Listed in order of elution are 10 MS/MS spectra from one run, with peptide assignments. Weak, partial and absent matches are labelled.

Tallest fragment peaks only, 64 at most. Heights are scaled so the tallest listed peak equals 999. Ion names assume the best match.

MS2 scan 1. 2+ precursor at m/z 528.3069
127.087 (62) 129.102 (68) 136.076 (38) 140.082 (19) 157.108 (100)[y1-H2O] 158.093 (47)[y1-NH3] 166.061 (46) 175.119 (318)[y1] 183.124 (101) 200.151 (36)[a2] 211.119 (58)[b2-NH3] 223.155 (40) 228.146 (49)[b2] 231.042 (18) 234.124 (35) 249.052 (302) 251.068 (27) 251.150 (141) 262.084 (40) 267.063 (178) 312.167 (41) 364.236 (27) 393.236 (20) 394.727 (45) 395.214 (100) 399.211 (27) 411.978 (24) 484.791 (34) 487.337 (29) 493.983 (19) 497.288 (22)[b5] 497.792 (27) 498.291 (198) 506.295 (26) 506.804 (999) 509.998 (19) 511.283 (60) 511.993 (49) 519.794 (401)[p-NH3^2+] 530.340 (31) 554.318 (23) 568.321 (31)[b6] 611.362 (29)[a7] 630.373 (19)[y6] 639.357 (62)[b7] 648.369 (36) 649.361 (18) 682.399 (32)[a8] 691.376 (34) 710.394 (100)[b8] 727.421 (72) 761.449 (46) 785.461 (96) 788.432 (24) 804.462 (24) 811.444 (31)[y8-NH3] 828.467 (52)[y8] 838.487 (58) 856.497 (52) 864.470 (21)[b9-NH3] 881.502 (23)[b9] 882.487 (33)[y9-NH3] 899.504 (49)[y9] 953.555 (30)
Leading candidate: RAPTAAAAK(carb)R
Assignment confidence: 0.90

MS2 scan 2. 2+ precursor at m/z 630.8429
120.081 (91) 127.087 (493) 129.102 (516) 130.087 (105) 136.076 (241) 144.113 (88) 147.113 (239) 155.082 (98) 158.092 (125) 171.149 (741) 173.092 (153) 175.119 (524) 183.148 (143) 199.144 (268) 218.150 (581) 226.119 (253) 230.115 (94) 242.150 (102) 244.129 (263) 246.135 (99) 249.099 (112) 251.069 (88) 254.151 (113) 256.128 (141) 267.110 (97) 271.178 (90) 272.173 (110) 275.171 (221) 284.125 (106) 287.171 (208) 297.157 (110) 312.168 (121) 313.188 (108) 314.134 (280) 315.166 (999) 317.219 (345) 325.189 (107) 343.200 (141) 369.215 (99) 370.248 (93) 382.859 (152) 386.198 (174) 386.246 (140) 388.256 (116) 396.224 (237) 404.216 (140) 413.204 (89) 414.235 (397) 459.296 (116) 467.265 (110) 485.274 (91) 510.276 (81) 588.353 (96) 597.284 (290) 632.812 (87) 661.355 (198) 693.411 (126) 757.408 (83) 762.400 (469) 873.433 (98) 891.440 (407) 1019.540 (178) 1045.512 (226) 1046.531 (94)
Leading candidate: no peptide assigned

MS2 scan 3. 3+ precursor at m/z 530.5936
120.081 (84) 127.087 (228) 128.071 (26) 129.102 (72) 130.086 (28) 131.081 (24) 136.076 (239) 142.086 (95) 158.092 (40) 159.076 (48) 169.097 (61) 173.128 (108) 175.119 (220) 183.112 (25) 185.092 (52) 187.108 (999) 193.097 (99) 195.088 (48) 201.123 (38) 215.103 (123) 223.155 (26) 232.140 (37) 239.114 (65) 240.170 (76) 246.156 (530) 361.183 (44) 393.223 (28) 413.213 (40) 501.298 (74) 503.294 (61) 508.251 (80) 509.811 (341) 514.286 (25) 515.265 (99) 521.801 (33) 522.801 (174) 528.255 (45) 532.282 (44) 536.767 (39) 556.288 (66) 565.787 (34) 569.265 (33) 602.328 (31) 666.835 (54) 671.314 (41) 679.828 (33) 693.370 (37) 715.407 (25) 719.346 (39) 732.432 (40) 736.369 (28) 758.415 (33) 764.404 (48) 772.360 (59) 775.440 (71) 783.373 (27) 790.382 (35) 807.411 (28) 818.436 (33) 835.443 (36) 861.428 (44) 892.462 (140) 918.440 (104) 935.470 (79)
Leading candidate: unknown

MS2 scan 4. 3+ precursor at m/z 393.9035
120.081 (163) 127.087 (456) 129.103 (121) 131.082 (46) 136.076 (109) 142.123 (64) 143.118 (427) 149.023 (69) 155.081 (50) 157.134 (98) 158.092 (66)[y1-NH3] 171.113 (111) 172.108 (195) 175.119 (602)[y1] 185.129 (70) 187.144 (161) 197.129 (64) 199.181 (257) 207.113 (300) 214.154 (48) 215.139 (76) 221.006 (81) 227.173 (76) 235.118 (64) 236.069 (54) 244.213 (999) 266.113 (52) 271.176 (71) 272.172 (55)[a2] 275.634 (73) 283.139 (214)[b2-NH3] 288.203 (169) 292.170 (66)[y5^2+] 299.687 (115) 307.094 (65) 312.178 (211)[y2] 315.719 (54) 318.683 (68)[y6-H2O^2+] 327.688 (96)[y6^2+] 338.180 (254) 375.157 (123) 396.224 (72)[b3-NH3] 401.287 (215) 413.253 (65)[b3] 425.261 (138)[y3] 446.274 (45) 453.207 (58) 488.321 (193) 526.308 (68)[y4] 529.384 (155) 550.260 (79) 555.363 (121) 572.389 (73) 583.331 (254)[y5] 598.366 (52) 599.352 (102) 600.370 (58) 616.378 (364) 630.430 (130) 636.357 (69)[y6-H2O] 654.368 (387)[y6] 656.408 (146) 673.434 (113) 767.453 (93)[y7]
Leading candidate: K(carb)QLLAGTIHR
Assignment confidence: 0.50
Also possible: (carb)-KQLLAGTIHR (confidence 0.40)

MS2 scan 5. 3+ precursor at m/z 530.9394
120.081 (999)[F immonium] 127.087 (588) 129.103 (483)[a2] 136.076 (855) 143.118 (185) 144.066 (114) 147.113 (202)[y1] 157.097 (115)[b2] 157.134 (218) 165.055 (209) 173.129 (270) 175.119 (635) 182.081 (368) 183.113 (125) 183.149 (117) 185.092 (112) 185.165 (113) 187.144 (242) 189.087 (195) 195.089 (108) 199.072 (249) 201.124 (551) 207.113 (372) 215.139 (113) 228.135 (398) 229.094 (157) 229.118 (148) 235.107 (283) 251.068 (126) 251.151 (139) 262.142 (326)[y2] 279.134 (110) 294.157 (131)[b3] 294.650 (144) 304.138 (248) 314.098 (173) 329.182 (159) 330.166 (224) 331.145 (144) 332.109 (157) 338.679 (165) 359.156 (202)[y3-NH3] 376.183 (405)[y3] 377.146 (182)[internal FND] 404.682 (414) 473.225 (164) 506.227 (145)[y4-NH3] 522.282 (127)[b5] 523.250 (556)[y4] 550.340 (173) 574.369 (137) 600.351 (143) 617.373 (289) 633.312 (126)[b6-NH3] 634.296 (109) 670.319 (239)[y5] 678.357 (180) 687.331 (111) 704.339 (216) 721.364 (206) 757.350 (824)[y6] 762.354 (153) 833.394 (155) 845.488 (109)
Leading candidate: VGHK(carb)GQAISFFNDK
Assignment confidence: 0.90

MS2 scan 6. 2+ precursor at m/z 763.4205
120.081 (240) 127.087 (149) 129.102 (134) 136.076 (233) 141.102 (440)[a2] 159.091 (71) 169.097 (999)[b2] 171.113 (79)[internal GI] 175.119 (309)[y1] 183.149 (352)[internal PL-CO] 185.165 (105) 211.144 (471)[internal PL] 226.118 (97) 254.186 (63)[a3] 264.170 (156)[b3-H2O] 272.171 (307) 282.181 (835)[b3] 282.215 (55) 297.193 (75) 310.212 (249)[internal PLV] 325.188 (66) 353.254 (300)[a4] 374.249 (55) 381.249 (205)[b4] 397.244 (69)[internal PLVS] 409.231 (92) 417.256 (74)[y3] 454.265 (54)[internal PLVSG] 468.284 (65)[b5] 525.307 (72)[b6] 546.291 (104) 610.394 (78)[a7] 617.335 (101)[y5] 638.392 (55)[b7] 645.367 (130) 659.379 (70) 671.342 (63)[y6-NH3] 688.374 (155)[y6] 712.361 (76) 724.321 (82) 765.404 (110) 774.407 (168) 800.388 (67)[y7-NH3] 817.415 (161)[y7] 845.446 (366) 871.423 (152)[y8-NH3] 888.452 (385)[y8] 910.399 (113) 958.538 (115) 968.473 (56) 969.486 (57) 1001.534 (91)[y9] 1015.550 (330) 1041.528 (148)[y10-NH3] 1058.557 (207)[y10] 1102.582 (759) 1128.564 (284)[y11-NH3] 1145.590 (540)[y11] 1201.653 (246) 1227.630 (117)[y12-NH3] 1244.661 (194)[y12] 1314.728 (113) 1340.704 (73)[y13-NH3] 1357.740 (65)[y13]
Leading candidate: APLVSGIAEAAEK(carb)AR
Assignment confidence: 0.90

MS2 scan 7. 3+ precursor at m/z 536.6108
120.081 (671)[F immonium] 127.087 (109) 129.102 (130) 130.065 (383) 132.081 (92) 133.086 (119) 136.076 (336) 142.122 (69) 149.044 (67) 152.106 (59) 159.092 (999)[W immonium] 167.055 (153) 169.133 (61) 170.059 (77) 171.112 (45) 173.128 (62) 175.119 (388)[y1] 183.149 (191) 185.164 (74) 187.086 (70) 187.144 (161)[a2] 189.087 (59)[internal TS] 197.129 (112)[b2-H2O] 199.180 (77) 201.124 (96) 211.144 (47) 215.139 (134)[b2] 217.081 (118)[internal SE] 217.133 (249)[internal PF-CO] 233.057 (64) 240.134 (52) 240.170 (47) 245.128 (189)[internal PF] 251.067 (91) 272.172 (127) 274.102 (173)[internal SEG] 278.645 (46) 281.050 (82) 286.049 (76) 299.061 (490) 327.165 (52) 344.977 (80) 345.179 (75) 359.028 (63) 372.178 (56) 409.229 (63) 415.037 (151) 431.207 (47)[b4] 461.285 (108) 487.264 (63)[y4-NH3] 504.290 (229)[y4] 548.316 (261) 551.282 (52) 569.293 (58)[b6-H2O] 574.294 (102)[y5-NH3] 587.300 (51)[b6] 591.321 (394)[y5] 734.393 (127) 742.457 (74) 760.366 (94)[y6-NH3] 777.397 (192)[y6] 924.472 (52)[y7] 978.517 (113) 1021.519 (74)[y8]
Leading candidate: LTSEGVPFWSGTK(carb)R
Assignment confidence: 0.90

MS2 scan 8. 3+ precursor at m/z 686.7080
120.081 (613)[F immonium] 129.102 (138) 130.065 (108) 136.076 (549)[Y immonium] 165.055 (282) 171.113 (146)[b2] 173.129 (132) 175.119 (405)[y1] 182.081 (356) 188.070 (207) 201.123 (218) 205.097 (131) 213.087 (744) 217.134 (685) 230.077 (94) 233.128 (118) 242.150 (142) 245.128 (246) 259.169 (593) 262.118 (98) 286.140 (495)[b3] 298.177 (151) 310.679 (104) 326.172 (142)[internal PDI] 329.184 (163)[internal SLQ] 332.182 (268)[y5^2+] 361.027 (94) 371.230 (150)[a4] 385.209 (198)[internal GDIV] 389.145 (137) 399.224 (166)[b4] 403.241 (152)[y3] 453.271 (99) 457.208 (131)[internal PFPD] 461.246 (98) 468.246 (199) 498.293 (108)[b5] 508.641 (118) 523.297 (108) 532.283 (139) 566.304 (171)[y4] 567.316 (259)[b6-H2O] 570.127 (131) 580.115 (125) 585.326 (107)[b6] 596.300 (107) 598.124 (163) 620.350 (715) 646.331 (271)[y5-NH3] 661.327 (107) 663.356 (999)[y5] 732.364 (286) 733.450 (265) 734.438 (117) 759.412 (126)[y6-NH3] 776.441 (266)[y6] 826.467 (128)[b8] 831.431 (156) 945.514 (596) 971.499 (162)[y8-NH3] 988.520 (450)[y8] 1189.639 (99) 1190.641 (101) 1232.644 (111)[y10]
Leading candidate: IGDIVSLQPFPDIPYGK(carb)R
Assignment confidence: 0.90

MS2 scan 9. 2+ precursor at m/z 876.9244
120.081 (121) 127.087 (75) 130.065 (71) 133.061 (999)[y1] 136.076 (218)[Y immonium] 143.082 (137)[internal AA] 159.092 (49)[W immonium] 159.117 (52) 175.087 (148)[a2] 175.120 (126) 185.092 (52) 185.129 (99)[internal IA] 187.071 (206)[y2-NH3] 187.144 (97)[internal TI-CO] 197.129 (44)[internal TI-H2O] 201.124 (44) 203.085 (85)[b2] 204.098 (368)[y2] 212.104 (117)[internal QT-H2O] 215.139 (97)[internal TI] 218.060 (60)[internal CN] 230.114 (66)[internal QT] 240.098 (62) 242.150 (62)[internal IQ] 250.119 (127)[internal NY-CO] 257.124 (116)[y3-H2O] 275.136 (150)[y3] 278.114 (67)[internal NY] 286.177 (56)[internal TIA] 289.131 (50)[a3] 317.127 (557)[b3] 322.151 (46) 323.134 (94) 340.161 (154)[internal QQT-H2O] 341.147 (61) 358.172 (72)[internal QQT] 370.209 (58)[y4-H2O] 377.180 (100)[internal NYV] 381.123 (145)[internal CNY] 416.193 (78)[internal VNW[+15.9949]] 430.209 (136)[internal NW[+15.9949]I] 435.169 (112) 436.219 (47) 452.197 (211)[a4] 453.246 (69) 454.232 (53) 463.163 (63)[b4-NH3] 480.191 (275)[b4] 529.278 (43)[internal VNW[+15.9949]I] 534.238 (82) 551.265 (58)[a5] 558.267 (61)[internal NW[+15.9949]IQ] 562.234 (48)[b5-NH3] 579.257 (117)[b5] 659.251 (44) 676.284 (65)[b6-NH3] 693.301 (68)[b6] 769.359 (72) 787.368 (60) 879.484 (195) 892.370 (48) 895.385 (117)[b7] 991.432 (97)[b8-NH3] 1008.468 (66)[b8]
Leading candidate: VCNYVNW[+15.9949]IQQTIAAN
Assignment confidence: 0.40

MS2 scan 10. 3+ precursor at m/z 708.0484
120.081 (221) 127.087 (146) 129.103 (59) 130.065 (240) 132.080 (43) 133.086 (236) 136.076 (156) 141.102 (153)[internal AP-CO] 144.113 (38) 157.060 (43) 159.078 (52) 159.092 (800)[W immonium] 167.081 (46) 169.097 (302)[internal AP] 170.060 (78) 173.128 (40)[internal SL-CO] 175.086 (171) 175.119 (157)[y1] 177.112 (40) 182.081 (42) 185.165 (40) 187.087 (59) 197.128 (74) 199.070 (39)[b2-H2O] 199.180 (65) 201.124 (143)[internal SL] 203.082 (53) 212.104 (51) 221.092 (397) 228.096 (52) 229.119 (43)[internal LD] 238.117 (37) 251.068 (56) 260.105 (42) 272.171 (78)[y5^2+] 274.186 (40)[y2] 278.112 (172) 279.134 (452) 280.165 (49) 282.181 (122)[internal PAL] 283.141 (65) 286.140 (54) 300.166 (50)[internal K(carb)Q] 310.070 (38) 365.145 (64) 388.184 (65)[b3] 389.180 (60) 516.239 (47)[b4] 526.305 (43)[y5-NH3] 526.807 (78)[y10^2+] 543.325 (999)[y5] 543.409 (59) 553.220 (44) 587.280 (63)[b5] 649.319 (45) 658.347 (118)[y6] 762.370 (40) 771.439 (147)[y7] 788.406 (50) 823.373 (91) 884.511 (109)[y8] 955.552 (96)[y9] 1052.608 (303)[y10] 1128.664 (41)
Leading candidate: DTK(carb)QAPSLWPALLDPATVR
Assignment confidence: 0.85

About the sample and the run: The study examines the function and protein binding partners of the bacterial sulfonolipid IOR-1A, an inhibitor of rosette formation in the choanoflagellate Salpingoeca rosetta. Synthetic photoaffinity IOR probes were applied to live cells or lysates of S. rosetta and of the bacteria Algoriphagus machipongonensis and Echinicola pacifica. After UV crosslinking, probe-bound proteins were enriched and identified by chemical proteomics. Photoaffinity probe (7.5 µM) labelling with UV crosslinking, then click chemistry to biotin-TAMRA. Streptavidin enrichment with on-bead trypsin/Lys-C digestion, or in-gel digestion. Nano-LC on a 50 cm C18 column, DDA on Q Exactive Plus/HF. Proteins were subjected to digestion with trypsin.